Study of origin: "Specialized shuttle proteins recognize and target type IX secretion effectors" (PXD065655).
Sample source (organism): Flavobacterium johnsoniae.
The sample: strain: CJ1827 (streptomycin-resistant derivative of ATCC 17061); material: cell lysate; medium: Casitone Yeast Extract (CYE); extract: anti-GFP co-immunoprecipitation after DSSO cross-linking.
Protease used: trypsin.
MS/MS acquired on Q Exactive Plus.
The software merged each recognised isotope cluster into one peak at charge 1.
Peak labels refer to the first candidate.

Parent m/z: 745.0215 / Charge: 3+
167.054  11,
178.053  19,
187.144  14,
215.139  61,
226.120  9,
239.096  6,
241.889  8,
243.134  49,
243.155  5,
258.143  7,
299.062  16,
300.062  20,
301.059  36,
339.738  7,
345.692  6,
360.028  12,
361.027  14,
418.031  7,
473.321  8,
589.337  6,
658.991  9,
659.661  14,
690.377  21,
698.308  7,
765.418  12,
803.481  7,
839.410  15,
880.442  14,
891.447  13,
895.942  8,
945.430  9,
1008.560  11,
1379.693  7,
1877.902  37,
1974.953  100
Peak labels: 473.321 [y4] | 765.418 [y6 +YE] | 880.442 [y7 +D] | 1008.560 [y8 +K] | 895.942 [y14++] | 1877.902 [y15 +S] | 1974.953 [y16 +P] | 658.991 [y16+++]
Potential peptides: {"GSNPSNYNDYIKDYEGLRK": "strong, 90%"}
Mods: none | Formula: C97H145N27O34 | Mass error: -0.9 ppm | Matched intensity: 33% | Bonds covered: 7 of 18 | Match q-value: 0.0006 | Species: Flavobacterium johnsoniae | Residues the ladder does not order: G1-N3, N6-I11, Y14-E15, G16-K19